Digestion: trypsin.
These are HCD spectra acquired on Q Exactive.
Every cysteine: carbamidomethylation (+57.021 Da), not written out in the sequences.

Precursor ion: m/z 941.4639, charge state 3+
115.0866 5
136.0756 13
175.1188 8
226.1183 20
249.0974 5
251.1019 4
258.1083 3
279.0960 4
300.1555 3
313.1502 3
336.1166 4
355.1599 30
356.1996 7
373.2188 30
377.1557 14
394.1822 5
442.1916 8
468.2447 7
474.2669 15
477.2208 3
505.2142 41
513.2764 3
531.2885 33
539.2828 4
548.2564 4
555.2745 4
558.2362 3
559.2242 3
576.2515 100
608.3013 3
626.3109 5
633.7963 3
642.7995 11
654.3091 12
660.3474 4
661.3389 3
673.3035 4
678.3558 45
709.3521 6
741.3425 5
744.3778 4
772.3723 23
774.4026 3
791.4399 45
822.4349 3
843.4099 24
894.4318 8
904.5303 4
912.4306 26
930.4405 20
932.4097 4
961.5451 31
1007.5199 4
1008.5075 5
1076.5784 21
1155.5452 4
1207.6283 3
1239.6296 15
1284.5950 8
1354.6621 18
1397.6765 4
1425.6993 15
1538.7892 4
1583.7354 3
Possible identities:
  [-17.0265]-QHQQAPVASPQELADYDGIIFGTPTR [firm, 99%]
Cleavages seen: 22 of 25 | Precursor neutral mass: 2821.370 Da | Order not fixed by the main ion series: Q1-H2, P10-Q11, P24-T25
Matched peaks: {"b5": 576.25, "y6": 678.36, "y7": 791.44, "b4": 505.21, "y5": 531.29, "y9": 961.55, "internal PQE": 355.16, "y3": 373.22, "b9-18": 912.43, "b8": 843.41, "b7": 772.37, "y10": 1076.58, "internal PQ": 226.12, "b9": 930.44, "y12": 1354.66, "y4": 474.27, "y11": 1239.63, "y13": 1425.70, "b3": 377.16, "immonium Y": 136.08, "internal PQELAD": 654.31, "b12(2+)": 642.80, "y1": 175.12, "b12": 1284.60, "internal SPQE": 442.19, "internal PQEL": 468.24, "b2": 249.10, "internal HQQ": 394.18, "internal DY": 279.10, "b11": 1155.55, "y8": 904.53, "y14": 1538.79, "internal DY-28": 251.10, "b13": 1397.68, "internal YDG": 336.12, "a7": 744.38, "b6": 673.30, "a5": 548.26, "y6-18": 660.35, "internal PQELA": 539.28, "b5-18": 558.24, "y5-18": 513.28, "a4": 477.22, "b12-18(2+)": 633.80, "b5-17": 559.22, "internal QE": 258.11, "internal LAD": 300.16, "internal SPQ": 313.15, "b15": 1583.74}